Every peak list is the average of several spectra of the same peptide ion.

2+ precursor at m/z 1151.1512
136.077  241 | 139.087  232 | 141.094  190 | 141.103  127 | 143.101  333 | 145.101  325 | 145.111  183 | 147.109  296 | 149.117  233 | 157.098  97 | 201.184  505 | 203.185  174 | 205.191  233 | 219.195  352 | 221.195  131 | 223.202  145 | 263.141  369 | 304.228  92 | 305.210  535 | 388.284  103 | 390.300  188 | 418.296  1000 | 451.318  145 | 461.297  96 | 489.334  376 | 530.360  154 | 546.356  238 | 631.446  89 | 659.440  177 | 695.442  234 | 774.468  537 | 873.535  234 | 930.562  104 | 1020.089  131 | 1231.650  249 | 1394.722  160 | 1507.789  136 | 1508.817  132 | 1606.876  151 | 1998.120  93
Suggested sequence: [+304.2054]-IAGLDVGADDYLVK[+304.2054]PF, very strong
PTMs: an iTRAQ 8-plex tag on the N-terminus and an iTRAQ 8-plex tag on K14; Intensity explained: 58%; Backbone bonds with an ion: 12 of 15
Matched peaks: imm(Y) at 136.08, internal VG at 157.10, y2 at 263.14, whole tag at 305.21, a1 at 390.30, b1 at 418.30, b2 at 489.33, internal K[+304.2054]P at 530.36, b3 at 546.36, a4 at 631.45, b4 at 659.44, y3 at 695.44, b5 at 774.47, b6 at 873.54, b7 at 930.56, b14^2+ at 1020.09, b10 at 1231.65, b11 at 1394.72, b12 at 1507.79, b12 iso1 at 1508.82, b13 at 1606.88

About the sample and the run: The biological source of the sample is Escherichia coli. MS/MS fragmentation: HCD.